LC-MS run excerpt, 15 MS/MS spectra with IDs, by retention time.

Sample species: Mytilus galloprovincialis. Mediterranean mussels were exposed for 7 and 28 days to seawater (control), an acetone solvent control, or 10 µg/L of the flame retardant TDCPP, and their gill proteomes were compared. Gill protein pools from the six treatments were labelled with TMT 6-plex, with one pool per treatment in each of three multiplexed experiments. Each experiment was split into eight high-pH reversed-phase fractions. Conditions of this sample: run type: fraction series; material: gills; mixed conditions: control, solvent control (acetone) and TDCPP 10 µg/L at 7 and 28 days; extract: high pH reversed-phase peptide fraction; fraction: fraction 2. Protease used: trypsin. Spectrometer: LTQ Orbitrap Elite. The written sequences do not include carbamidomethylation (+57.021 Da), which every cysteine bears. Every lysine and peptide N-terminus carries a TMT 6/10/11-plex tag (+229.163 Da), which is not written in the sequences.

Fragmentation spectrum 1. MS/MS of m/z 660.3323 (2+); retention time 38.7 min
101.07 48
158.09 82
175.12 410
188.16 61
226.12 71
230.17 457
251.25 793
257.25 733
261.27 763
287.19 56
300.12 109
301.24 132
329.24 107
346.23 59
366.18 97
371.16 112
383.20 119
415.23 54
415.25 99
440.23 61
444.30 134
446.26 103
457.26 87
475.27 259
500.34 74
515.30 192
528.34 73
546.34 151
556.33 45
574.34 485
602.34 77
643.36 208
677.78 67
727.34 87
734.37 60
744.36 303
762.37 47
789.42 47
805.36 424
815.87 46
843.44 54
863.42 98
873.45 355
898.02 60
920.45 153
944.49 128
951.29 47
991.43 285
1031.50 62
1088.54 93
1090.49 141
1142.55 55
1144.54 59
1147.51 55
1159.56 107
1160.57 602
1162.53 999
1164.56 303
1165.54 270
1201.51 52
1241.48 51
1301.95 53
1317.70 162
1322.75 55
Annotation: {"imm(Q)": 101.07, "y1-NH3": 158.09, "y1": 175.12, "intact tag": 230.17, "a1": 301.24, "b1": 329.24, "y3-NH3": 383.20, "y4-NH3": 440.23, "y4": 457.26, "b3": 515.30, "a4": 574.34, "b4": 602.34, "a5": 734.37, "b5-H2O": 744.36, "b5": 762.37, "y7": 805.36, "b6": 863.42, "b7": 920.45, "y9": 991.43}
Likeliest peptide: VADSCTGPQR (very strong, 99%)
Error: -0.1 ppm | Neutral mass: 1318.650 Da

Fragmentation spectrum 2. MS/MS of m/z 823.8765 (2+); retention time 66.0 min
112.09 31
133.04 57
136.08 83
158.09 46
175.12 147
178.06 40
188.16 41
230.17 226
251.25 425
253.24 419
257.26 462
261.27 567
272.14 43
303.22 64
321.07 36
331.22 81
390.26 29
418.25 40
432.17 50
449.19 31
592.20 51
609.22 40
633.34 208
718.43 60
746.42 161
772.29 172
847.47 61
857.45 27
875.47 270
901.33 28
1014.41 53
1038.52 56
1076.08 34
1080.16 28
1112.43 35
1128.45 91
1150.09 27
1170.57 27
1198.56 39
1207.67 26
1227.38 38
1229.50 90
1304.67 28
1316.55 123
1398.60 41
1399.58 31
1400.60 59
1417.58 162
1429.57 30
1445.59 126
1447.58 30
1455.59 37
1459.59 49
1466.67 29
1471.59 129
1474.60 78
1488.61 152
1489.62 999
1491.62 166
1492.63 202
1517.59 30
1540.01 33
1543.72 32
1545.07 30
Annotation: {"imm(R-NH3)": 112.09, "imm(C(cam))": 133.04, "imm(Y)": 136.08, "y1-NH3": 158.09, "y1": 175.12, "intact tag": 230.17, "y2-NH3": 272.14, "a1": 303.22, "b1": 331.22, "a2": 390.26, "b2": 418.25, "y3-NH3": 432.17, "y3": 449.19, "y4-NH3": 592.20, "y4": 609.22, "b4": 633.34, "a5": 718.43, "b5": 746.42, "y5": 772.29, "a6": 847.47, "b6-H2O": 857.45, "b6": 875.47, "y6": 901.33, "y7": 1014.41, "b7": 1038.52, "y8": 1128.45, "a8": 1170.57, "b8": 1198.56, "y9": 1229.50, "y10": 1316.55}
Likeliest peptide: TSTNLEYCCNR (very strong, 99%)
Error: -0.4 ppm | Neutral mass: 1645.738 Da

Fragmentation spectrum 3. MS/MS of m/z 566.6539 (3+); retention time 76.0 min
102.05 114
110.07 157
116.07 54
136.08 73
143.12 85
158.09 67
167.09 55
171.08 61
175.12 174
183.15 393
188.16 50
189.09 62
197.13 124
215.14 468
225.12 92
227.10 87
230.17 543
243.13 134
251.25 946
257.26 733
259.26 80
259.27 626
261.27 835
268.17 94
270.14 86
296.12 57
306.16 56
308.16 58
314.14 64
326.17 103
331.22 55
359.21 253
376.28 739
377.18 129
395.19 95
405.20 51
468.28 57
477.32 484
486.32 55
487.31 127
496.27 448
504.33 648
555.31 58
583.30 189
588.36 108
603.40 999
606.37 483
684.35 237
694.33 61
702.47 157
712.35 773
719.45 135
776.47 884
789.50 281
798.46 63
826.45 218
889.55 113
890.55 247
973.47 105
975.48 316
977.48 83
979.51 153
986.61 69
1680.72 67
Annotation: {"imm(E)": 102.05, "imm(H)": 110.07, "intact tag": 230.17, "internal-PIG": 268.17, "internal-SEP-H2O": 296.12, "internal-SEP": 314.14, "a1": 331.22, "b1": 359.21, "y1": 376.28, "b5²⁺": 405.20, "a2": 468.28, "y2": 477.32, "b2": 496.27, "a3": 555.31, "b3": 583.30, "y3-H2O": 588.36, "y3": 606.37, "a4": 684.35, "b4-H2O": 694.33, "b4": 712.35, "y4": 719.45, "y5": 776.47, "y6": 889.55, "y7": 986.61}
Likeliest peptide: EHSEPIGLETK (very strong, 99%)
Error: -0.2 ppm | Neutral mass: 1696.940 Da

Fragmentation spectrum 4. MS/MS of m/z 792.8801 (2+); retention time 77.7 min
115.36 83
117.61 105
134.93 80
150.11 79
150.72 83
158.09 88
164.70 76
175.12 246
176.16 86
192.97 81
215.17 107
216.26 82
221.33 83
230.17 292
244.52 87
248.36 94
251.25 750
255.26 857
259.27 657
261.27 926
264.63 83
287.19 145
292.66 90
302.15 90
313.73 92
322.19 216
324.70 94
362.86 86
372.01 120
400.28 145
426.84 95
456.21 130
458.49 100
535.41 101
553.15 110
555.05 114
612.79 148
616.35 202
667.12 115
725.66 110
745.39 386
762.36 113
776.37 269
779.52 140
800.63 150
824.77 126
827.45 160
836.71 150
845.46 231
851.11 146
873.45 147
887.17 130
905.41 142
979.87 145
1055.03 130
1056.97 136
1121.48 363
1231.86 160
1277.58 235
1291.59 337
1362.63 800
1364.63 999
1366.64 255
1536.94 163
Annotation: {"y1-NH3": 158.09, "y1": 175.12, "intact tag": 230.17, "b1": 287.19, "y2": 322.19, "b2": 400.28, "b4": 616.35, "b5": 745.39, "y6-CH4SO": 776.37, "a6": 845.46, "b6": 873.45, "y7-CH4SO": 905.41, "y9-CH4SO": 1121.48}
Likeliest peptide: GISEEQM(+15.99)NEFR (strong, 90%)
Error: +0.2 ppm | Neutral mass: 1583.746 Da

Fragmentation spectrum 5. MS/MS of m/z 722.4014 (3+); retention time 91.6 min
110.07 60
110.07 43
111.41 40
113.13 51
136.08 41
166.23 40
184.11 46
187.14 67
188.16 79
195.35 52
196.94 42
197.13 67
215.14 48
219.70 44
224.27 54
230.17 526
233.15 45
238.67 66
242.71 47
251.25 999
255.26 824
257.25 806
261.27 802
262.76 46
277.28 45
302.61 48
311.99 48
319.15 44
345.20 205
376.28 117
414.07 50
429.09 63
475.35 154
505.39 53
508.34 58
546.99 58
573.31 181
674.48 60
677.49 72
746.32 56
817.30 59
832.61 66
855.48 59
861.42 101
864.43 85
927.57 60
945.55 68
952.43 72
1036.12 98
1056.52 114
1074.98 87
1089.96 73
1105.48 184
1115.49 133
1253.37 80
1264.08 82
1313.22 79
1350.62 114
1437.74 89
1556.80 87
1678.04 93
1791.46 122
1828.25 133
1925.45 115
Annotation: {"intact tag": 230.17, "b1": 345.20, "y1": 376.28, "y2": 475.35, "b3": 573.31, "y3": 832.61, "b6": 861.42, "b8": 1105.48}
Likeliest peptide: DIDSNSEDEVKVK (strong, 90%)
Error: -0.4 ppm | Neutral mass: 2164.182 Da

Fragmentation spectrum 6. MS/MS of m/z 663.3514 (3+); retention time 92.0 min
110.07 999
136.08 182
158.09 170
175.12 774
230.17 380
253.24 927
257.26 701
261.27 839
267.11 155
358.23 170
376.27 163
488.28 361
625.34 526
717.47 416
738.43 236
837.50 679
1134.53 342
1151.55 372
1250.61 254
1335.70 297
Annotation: {"imm(H)": 110.07, "imm(Y)": 136.08, "y1-NH3": 158.09, "y1": 175.12, "intact tag": 230.17, "internal-HE": 267.11, "b1": 358.23, "y4": 488.28, "y5": 625.34, "y6": 738.43, "y7": 837.50, "b7-NH3": 1134.53, "b7": 1151.55, "b8": 1250.61}
Likeliest peptide: QYREETDVIHEALR (strong, 90%)
Error: -0.1 ppm | Neutral mass: 1987.032 Da

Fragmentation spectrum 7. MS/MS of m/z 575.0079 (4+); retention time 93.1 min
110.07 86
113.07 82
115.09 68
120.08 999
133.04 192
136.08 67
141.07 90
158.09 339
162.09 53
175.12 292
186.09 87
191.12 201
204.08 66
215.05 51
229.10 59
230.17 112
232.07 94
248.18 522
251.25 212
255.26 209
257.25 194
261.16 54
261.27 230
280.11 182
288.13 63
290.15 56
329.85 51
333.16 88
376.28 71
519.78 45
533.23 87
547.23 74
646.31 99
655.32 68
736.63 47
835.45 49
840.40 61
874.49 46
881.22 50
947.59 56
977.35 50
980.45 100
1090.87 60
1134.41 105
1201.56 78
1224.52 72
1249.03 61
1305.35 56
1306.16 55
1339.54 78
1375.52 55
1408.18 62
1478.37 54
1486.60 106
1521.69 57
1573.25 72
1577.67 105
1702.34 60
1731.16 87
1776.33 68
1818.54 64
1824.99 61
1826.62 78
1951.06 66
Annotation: {"imm(H)": 110.07, "imm(F)": 120.08, "imm(C(cam))": 133.04, "y1-NH3": 158.09, "y1": 175.12, "intact tag": 230.17, "y2": 290.15, "y4": 533.23, "y5": 646.31, "y7": 840.40, "y9-H2O": 980.45, "y11-H2O": 1224.52, "y12-H2O": 1339.54, "y13-H2O": 1486.60}
Likeliest peptide: NAFACFDEDASGHINEDR (strong, 90%)
Error: +0.3 ppm | Neutral mass: 2296.002 Da

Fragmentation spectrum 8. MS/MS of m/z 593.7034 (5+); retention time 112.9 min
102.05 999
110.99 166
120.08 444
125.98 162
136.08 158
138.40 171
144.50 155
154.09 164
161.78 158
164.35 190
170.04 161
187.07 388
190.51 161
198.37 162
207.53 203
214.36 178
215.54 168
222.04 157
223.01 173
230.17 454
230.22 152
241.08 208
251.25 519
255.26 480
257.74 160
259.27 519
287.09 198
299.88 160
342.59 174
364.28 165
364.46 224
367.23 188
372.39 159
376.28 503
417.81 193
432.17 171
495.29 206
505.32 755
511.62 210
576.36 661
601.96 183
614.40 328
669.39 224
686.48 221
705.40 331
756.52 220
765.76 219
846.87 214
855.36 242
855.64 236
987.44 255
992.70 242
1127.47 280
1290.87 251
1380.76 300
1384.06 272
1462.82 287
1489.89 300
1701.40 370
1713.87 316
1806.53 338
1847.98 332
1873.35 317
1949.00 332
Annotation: {"imm(E)": 102.05, "imm(F)": 120.08, "intact tag": 230.17, "b1": 367.23, "y1": 376.28, "b3": 495.29, "y2": 505.32, "y3": 576.36, "y4": 705.40}
Likeliest peptide: HAGIEMAKEEFGEEGGEEAEK (strong, 90%)
Error: +0.5 ppm | Neutral mass: 2963.481 Da

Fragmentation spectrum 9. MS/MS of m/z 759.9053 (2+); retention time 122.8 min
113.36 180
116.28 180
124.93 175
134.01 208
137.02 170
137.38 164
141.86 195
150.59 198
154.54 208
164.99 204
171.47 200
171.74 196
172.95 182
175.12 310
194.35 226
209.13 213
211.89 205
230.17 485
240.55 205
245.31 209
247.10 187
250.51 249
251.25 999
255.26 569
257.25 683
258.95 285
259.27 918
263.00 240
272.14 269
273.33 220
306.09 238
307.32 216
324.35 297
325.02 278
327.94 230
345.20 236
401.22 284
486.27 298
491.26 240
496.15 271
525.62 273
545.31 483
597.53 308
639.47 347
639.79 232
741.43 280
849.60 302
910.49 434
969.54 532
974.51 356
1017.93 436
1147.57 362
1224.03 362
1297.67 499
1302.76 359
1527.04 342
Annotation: {"y1": 175.12, "intact tag": 230.17, "b1": 345.20, "y4-CH4SO": 486.27, "b3": 545.31, "b5": 741.43, "y8-CH4SO": 910.49, "b7": 969.54}
Likeliest peptide: DVTPVLDM(+15.99)VER (strong, 90%)
Error: -0.1 ppm | Neutral mass: 1517.796 Da

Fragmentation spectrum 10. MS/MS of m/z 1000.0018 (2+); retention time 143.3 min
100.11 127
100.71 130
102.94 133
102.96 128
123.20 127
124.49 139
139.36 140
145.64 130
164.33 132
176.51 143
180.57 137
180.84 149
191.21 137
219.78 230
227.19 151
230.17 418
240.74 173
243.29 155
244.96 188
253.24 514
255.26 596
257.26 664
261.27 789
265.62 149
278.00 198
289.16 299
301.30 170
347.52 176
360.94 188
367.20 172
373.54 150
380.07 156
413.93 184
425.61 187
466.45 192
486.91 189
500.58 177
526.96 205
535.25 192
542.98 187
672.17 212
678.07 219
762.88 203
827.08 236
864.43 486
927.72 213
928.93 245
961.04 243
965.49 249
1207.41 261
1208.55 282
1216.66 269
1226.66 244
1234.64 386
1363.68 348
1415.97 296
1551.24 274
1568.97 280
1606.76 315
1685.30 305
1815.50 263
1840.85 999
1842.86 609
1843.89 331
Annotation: {"intact tag": 230.17, "y2": 289.16, "b5": 864.43, "b8": 1208.55, "y10": 1234.64, "y11": 1363.68, "y13": 1606.76}
Likeliest peptide: YNEEVQESLIFENR (strong, 90%)
Error: -0.3 ppm | Neutral mass: 1997.989 Da

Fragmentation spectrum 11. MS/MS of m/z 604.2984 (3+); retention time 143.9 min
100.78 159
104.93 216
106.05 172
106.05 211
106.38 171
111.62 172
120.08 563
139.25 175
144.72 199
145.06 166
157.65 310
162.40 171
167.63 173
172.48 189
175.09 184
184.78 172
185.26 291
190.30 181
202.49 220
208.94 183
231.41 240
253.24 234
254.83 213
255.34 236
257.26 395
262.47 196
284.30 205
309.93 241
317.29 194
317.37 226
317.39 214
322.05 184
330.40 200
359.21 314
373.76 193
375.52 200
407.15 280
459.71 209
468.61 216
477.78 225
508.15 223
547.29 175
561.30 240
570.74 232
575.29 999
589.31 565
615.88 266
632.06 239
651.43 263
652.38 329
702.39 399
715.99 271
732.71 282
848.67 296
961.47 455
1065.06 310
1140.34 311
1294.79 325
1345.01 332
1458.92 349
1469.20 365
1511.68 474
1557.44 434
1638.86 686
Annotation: {"imm(F)": 120.08, "b1": 359.21, "a3": 547.29, "b3": 575.29, "y4": 589.31, "y5": 702.39, "y8": 961.47}
Likeliest peptide: ESEFQSGDLWEVR (strong, 90%)
Error: -0.1 ppm | Neutral mass: 1809.873 Da

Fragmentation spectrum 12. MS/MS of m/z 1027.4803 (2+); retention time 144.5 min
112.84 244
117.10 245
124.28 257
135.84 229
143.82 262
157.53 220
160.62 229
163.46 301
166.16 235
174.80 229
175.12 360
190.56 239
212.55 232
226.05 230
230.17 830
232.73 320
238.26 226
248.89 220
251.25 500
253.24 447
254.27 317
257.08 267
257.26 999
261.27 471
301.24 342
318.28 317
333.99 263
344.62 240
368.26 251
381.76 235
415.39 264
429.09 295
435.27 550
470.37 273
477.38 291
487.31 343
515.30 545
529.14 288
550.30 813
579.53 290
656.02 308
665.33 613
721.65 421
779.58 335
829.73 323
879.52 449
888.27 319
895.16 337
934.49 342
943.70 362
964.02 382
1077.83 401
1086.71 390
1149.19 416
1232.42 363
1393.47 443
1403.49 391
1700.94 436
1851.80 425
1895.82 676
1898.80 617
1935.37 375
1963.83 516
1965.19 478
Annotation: {"y1": 175.12, "intact tag": 230.17, "a1": 301.24, "y3": 435.27, "a3": 487.31, "b3": 515.30, "y4": 550.30, "y5": 665.33}
Likeliest peptide: VGEAICTCGPDDDIFR (strong, 90%)
Error: +0.6 ppm | Neutral mass: 2052.946 Da

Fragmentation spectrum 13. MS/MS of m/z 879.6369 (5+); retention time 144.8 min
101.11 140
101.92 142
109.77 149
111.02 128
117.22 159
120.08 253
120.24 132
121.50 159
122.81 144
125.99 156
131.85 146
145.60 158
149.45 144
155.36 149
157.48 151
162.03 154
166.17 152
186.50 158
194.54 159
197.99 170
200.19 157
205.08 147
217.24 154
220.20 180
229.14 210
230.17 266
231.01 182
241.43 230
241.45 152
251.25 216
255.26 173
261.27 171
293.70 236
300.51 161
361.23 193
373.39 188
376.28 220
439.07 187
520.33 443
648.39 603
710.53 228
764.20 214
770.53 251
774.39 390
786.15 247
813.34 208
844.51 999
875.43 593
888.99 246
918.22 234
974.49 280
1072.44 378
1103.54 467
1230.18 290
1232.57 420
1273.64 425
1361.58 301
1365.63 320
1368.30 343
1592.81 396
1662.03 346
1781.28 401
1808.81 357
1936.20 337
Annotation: {"imm(F)": 120.08, "intact tag": 230.17, "y1": 376.28, "y3": 520.33, "y4": 648.39, "b6": 774.39, "y6": 844.51, "b7": 875.43, "b8": 974.49, "b9": 1103.54, "b11": 1365.63}
Likeliest peptide: SVGDGETVEFDVVEGEKGNEACNVTGPEGEPVQGSK (strong, 90%)
Error: +0.1 ppm | Neutral mass: 4393.148 Da

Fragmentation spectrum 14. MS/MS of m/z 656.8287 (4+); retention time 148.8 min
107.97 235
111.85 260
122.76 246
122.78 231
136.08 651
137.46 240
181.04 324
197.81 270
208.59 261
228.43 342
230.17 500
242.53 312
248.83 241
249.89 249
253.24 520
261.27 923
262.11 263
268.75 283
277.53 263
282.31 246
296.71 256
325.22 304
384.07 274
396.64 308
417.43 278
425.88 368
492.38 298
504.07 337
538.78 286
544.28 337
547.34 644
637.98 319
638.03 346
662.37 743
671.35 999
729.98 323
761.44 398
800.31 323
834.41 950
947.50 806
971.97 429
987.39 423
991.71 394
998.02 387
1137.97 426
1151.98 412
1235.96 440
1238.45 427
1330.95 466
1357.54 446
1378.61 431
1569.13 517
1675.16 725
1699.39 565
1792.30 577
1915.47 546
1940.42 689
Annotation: {"imm(Y)": 136.08, "intact tag": 230.17, "y3": 547.34, "y4": 662.37, "b4": 671.35, "y5": 761.44, "b5": 834.41, "b6": 947.50}
Likeliest peptide: QPSEYICVDENLDAVDGNK (strong, 90%)
Error: +0.6 ppm | Neutral mass: 2623.286 Da

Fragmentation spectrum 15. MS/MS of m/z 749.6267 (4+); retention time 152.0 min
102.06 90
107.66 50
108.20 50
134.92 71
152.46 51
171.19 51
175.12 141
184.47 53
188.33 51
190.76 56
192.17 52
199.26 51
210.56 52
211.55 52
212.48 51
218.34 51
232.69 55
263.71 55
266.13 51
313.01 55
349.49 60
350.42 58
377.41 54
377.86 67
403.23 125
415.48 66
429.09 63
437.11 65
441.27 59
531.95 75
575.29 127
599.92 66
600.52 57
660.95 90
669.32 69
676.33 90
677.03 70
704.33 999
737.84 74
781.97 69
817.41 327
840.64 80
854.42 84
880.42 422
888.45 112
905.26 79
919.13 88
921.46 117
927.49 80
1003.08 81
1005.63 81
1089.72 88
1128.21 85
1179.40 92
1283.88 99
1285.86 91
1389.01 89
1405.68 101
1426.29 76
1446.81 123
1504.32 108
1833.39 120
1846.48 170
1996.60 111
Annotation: {"imm(E)": 102.06, "y1": 175.12, "y3": 403.23, "b3": 575.29, "y11²⁺": 676.33, "b4": 704.33, "b5": 817.41, "y7": 880.42, "b6": 888.45, "y12-NH3": 1405.68}
Likeliest peptide: SEEEIATEAGVDLASLRDPQHDLDR (strong, 90%)
Error: +1.5 ppm | Neutral mass: 2994.478 Da